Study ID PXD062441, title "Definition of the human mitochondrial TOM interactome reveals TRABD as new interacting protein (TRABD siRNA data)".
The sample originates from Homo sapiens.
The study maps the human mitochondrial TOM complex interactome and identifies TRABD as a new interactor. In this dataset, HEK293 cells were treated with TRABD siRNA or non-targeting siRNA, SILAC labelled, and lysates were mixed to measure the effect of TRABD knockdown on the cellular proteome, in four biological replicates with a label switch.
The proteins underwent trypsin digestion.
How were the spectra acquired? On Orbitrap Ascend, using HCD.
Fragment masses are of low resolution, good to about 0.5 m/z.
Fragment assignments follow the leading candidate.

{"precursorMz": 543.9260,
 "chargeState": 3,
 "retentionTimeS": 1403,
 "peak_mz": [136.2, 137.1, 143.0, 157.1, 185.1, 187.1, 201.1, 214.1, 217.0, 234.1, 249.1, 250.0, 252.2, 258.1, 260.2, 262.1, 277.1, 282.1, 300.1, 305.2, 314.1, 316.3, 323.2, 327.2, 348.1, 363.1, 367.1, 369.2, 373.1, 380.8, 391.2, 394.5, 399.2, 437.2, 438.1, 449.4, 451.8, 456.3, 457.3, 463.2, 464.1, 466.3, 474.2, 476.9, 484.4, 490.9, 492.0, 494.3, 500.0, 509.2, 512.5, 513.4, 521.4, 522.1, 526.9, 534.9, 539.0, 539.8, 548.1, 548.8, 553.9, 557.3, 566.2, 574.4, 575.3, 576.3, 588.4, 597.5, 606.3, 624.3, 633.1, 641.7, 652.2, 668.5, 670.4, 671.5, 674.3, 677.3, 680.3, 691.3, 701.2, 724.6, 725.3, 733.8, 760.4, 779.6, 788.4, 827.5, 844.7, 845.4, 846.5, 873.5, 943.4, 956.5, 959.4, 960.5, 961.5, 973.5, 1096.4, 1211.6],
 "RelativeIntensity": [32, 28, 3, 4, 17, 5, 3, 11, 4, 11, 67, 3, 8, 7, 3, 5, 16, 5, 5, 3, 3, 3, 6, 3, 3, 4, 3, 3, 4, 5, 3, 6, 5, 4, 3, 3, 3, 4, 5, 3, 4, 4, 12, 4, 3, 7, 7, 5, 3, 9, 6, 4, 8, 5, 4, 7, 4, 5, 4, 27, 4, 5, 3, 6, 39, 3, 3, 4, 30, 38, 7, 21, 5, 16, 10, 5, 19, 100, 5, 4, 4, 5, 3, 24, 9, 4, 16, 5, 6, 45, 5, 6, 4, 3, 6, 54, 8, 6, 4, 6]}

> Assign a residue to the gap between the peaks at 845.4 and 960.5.
The peaks are 115.1 apart, matching aspartate (D) with residue mass 115.0.

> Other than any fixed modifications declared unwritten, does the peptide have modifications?
Yes, it is modified: a heavy SILAC label on K6, carbamidomethylation on C12 and a heavy SILAC label on R14.

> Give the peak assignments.
y1 +R[+10.0083] (185.1) | y2 +E (314.1) | y3 +C[+57.0215] (474.2) | y4 +T (575.3) | y5 +V (674.3) | y6 +N (788.4) | y7 +G (845.4) | y8 +D (960.5) | y9(2+) +K[+8.0142] (548.8) | y10 +D (1211.6) | y10(2+) (606.3) | y11(2+) +A (641.7) | y12(2+) +A (677.3) | y13(2+) +L (733.8) | b2 +YL (277.1) | b3 +A (348.1) | b6 +ADK[+8.0142] (670.4) | b9 +DGN (956.5) | y4-H2O (557.3) | y12-H2O(2+) (668.5) | a2 (249.1) | imm. Y (136.2) | y4 iso1 (576.3) | b6 iso1 (671.5) | y7 iso1 (846.5) | y8 iso1 (961.5)

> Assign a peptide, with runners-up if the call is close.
{"YLAADK[+8.0142]DGNVTC[+57.0215]ER[+10.0083]": 0.99}

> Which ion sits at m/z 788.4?
m/z 788.4: y6, the last 6 residues (NVTCER), charge 1+.

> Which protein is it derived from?
Fascin (FSCN1, Q16658), residues 69 to 82.

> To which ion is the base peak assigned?
m/z 677.3 is y12(2+): the last 12 residues (AADKDGNVTCER), charge 2+.